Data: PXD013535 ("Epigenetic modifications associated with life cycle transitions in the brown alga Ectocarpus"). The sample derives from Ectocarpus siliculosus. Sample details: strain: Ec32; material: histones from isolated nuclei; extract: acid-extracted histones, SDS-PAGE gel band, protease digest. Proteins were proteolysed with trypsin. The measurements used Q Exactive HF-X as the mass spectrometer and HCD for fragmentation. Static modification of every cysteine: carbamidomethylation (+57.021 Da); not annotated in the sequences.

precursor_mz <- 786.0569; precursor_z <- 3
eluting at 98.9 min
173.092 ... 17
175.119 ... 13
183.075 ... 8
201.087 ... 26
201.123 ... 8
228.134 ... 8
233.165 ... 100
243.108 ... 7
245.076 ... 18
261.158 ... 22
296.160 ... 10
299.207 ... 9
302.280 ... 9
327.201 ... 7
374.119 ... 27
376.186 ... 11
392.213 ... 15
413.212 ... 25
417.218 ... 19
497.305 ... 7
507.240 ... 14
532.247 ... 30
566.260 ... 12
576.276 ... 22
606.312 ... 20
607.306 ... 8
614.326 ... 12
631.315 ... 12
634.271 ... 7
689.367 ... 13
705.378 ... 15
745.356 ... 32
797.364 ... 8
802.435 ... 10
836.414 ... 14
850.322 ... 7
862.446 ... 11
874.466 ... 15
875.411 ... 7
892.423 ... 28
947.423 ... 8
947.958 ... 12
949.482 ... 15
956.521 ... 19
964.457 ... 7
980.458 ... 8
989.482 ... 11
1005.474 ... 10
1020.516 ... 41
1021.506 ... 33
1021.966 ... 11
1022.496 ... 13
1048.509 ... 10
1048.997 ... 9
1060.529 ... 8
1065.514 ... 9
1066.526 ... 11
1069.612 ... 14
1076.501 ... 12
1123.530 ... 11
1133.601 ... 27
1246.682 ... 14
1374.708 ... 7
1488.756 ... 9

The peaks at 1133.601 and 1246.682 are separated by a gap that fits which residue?
Measured gap 113.081 versus residue mass 113.084: a match to leucine or isoleucine (L/I).

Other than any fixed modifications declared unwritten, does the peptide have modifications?
Yes. Mods: oxidation on M13.

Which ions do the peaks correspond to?
233.165 is a2+; 1020.516 is y8+; 1133.601 is y9+; 374.119 is internal-DEE; 413.212 is y3+; 576.276 is y4+; 261.158 is b2+; 956.521 is y8-CH4SO+; 949.482 is y7+; 1246.682 is y10+; 689.367 is y5+; 376.186 is b3+; 1048.509 is y17++; 802.435 is y6+; 634.271 is b5+

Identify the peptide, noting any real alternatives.
FIDEEYANQLIAM(ox)LLYHEK (confidence 99%)
Another precursor seems to contribute: EALM(ox)TTVHAM(ox)TATQMVVDGTSK, 3+, precursor 785.37. Ions: 201.087 is b2+; 392.213 is y4+; 507.240 is y5+; 606.312 is y6+; 705.378 is y7+; 836.414 is y8+